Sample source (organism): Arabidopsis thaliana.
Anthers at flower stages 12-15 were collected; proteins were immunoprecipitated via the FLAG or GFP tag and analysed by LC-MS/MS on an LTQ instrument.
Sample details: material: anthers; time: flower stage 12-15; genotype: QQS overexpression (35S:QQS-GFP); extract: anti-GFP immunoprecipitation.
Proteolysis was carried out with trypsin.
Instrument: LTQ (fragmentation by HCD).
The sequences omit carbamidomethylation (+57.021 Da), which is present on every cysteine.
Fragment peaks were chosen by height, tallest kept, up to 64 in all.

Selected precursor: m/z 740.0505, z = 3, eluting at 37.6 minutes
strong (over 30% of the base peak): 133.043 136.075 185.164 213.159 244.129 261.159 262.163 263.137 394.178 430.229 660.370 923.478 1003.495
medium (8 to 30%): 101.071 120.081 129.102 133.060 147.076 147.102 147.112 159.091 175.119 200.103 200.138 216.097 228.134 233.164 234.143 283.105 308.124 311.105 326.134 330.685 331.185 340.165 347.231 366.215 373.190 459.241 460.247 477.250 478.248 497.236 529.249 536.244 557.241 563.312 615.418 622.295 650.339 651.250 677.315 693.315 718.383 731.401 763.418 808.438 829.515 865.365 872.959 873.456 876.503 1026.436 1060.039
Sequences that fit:
#1 VLCTEGRPDGTGVLLSSELSK: 0.99
PTMs: only the fixed ones | Formula: C93H160N26O34S | Mass error: -0.6 ppm | Intensity explained: 38% | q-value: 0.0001 | Precursor neutral mass: 2217.130 Da
Fragment matches:
- 129.102: y1-H2O
- 133.043: Imm-C(cam)
- 147.112: y1
- 185.164: a2
- 213.159: b2
- 216.097: internal-GTG
- 234.143: y2
- 347.231: y3
- 373.190: b3
- 459.241: y4-NH3
- 563.312: y5
- 622.295: b12^2
- 650.339: y6
- 763.418: y7
- 808.438: y16^2
- 872.959: y17^2
- 873.456: y17^2 M+1
- 876.503: y8
- 923.478: y18^2
- 1003.495: y19^2
- 1060.039: y20^2